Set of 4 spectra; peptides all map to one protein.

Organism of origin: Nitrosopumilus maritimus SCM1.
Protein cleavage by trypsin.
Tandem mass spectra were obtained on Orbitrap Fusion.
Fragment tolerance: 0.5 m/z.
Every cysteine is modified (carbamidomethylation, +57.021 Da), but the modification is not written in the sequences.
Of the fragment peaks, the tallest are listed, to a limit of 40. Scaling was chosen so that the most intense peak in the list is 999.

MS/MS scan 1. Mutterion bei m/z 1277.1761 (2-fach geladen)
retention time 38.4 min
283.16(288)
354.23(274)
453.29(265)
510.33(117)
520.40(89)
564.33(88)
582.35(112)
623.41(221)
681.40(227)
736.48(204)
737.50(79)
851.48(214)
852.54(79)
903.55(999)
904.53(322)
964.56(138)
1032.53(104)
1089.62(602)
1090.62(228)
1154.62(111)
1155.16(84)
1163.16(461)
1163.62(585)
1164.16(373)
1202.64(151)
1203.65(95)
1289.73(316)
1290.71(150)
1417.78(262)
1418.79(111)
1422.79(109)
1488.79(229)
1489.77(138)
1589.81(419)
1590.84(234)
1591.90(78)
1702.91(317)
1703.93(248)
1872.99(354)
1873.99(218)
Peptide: VEPGQAVGIITAQSIGEPGTQMTLR
Confidence: near certain
Explained peaks: 520.40 [y4], 903.55 [y8], 1032.53 [y9], 1089.62 [y10], 1202.64 [y11], 1289.73 [y12], 1417.78 [y13], 1488.79 [y14], 1589.81 [y15], 1702.91 [y16], 1872.99 [y18], 1163.16 [y23 2+], 582.35 [b6], 681.40 [b7], 851.48 [b9], 964.56 [b10], 564.33 [b6-H2O], 852.54 [b9 iso1], 904.53 [y8 iso1], 1090.62 [y10 iso1], 1203.65 [y11 iso1], 1290.71 [y12 iso1], 1418.79 [y13 iso1], 1489.77 [y14 iso1], 1590.84 [y15 iso1], 1703.93 [y16 iso1], 1873.99 [y18 iso1]

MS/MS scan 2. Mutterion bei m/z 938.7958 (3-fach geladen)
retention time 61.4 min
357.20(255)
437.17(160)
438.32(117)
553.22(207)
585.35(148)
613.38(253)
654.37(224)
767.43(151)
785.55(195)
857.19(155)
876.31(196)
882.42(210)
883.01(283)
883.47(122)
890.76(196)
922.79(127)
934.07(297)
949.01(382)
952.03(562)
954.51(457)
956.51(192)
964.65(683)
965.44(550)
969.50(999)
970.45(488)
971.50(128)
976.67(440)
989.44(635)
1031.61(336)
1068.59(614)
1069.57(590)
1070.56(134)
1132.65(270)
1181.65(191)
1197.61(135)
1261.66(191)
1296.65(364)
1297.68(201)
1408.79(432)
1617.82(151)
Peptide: DKQQILDDIQGTYDIVSDLTDQYK
Confidence: near certain
Explained peaks: 553.22 [y4], 654.37 [y5], 767.43 [y6], 882.42 [y7], 969.50 [y8], 1068.59 [y9], 1181.65 [y10], 1296.65 [y11], 1617.82 [y14], 613.38 [b5], 956.51 [b8], 1197.61 [b10], 585.35 [a5], 970.45 [y8 iso1], 1297.68 [y11 iso1]

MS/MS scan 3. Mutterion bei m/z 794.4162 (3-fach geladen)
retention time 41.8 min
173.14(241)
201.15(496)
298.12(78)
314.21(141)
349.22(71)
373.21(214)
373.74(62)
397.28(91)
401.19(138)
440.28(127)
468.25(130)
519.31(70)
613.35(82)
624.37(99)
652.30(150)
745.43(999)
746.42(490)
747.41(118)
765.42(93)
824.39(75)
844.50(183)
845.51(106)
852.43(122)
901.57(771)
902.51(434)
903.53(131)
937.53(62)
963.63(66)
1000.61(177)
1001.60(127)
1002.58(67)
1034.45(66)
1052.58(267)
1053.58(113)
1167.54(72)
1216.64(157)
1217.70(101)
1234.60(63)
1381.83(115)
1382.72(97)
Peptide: TVISPDPNLDLSEVGVPEAVAMK
Confidence: near certain
Explained peaks: 349.22 [y3], 519.31 [y5], 745.43 [y7], 844.50 [y8], 901.57 [y9], 1000.61 [y10], 1216.64 [y12], 201.15 [b2], 314.21 [b3], 401.19 [b4], 613.35 [b6], 824.39 [b8], 937.53 [b9], 1052.58 [b10], 1381.83 [b13], 1234.60 [b12-H2O], 173.14 [a2], 373.21 [y7 2+ or a4], 746.42 [y7 iso1], 845.51 [y8 iso1], 902.51 [y9 iso1], 1001.60 [y10 iso1], 1053.58 [b10 iso1], 1217.70 [y12 iso1], 1382.72 [b13 iso1]

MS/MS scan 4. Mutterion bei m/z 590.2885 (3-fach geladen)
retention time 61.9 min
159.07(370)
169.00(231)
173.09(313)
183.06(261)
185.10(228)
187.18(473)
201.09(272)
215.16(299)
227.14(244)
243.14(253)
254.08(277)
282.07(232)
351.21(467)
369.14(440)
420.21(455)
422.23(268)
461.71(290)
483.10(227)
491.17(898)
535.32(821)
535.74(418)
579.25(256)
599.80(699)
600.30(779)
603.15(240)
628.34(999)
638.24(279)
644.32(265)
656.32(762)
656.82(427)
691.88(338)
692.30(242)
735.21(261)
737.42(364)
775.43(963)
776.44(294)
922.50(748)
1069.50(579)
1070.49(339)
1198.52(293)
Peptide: EGLSALEFFFHAMGGR
Confidence: near certain
Explained peaks: 420.21 [y4], 491.17 [y5], 628.34 [y6], 775.43 [y7], 922.50 [y8], 1069.50 [y9], 535.32 [y9 2+], 1198.52 [y10], 599.80 [y10 2+], 656.32 [y11 2+], 691.88 [y12 2+], 735.21 [y13 2+], 187.18 [b2], 215.16 [y2-NH3], 169.00 [b2-H2O], 282.07 [b3-H2O], 159.07 [a2], 461.71 [y8 2+ or y12 3+], 776.44 [y7 iso1], 1070.49 [y9 iso1]

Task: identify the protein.
Multifunctional fusion protein (rpo1C, A9A460).

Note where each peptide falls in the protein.
TVISPDPNLDLSEVGVPEAVAMK (327-349), DKQQILDDIQGTYDIVSDLTDQYK (654-677), EGLSALEFFFHAMGGR (785-800), VEPGQAVGIITAQSIGEPGTQMTLR (935-959).

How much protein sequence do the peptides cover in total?
7% coverage, from 88 of 1263 residues.